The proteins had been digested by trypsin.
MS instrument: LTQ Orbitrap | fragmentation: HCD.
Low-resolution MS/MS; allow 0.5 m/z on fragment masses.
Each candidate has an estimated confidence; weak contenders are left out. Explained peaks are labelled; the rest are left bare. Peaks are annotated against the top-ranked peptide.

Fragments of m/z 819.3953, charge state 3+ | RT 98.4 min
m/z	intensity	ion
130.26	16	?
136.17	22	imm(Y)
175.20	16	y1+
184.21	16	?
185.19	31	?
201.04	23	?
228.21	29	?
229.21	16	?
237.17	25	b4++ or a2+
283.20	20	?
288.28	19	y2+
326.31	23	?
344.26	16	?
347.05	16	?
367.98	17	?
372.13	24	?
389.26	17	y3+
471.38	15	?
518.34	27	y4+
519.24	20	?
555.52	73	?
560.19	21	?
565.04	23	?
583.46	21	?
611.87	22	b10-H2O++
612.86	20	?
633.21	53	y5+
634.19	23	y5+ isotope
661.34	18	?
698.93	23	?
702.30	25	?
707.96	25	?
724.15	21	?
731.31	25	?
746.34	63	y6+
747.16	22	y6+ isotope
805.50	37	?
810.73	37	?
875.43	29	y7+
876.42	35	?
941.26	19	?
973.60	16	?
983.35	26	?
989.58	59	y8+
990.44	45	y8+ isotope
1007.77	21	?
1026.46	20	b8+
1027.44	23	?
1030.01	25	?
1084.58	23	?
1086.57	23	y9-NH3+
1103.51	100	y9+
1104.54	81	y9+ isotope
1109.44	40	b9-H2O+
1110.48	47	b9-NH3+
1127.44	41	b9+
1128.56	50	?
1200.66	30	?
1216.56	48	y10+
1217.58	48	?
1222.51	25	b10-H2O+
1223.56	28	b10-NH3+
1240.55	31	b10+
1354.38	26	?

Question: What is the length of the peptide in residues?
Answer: It contains 20 residues.

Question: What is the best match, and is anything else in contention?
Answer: TYAHYFDQTIINNEIDETIR (prob. 99%)

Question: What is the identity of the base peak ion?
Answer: The signal at m/z 1103.51 corresponds to y9+, namely the last 9 residues (NNEIDETIR), charge 1+.

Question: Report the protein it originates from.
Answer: Peripheral plasma membrane protein CASK (caska, A0A8M6Z0S9), residues 924 to 943.